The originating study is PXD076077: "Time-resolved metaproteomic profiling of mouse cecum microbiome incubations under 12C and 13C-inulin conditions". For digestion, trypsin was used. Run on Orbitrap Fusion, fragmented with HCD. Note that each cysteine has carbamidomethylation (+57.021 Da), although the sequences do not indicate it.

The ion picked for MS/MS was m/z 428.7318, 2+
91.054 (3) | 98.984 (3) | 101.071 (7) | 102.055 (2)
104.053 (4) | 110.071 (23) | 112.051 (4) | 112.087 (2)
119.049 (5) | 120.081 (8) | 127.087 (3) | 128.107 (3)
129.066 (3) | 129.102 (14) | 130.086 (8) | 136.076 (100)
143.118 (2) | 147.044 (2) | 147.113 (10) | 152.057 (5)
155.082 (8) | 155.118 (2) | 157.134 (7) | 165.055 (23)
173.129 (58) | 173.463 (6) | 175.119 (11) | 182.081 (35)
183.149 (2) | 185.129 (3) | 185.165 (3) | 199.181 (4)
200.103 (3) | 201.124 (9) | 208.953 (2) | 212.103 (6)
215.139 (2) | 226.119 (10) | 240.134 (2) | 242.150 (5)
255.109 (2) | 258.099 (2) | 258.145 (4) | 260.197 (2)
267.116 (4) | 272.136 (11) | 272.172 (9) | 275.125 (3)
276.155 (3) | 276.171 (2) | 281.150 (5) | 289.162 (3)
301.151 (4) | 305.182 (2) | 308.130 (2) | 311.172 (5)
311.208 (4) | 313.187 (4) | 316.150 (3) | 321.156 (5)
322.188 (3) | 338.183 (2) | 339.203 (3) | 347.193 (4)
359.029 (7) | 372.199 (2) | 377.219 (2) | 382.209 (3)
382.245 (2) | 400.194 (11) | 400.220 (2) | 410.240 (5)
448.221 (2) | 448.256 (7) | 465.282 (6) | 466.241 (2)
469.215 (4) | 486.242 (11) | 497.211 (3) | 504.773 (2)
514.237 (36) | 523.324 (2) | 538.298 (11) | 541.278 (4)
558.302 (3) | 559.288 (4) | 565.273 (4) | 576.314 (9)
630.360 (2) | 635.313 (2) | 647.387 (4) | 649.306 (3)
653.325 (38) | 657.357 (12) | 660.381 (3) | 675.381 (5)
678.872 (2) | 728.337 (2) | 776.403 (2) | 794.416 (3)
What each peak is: 101.071 [imm(Q)]; 120.081 [imm(F)]; 136.076 [imm(Y)]; 182.081 [y1]; 276.171 [b2]; 281.150 [y2]; 301.151 [TAQ internal]; 377.219 [b3]; 400.220 [TAQV internal]; 448.221 [FTAQ internal]; 448.256 [b4]; 558.302 [b5-H2O]; 559.288 [b5-NH3]; 576.314 [b5]; 647.387 [a6]; 675.381 [b6]
Candidate: KFTAQVY
P(correct): 40%
Lower-ranked matches: nothing close
Measured neutral mass: 855.449 Da